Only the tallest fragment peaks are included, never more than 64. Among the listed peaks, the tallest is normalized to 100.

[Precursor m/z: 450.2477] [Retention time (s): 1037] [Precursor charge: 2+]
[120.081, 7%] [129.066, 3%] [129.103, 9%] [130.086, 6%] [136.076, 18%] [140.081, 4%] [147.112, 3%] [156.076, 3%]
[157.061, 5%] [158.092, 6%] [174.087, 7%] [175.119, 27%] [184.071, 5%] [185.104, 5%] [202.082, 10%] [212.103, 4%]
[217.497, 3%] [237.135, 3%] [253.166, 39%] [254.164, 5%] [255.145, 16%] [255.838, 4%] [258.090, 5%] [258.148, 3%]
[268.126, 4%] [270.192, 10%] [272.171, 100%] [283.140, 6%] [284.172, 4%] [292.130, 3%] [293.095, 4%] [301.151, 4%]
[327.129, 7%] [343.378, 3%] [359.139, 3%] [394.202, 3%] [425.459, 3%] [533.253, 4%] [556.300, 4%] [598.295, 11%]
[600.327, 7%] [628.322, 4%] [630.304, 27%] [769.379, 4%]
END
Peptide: LRPC[Carbamidomethyl]TPR
Assignment confidence: secure, 98%
PTMs: carbamidomethylation on C4
Theoretical neutral mass: 898.4807 Da
Precursor error: +0.2 ppm
Explained intensity: 61%
Backbone bonds with an ion: 4 of 6
Taxon: Proteus mirabilis
Measured neutral mass: 898.481 Da
Residues whose order the peaks leave open: L1-R2, C4-T5
Ion assignments: 158.092: y1-NH3; 175.119: y1; 253.166: b2-NH3; 255.145: y2-NH3; 258.090: PC[Carbamidomethyl] internal; 270.192: b2; 272.171: y2; 359.139: PC[Carbamidomethyl]T internal; 533.253: y4; 600.327: a5; 628.322: b5; 630.304: y5; 769.379: y6-NH3

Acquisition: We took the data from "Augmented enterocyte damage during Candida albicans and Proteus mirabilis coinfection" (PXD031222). Species listed for the study: Candida albicans and Proteus mirabilis HI4320. Recorded for this sample: strain: HI4320; medium: KBM cell culture medium; treatment: none (unconditioned medium); time: 5 h. Proteolytic enzyme: trypsin. Acquired on Q Exactive HF.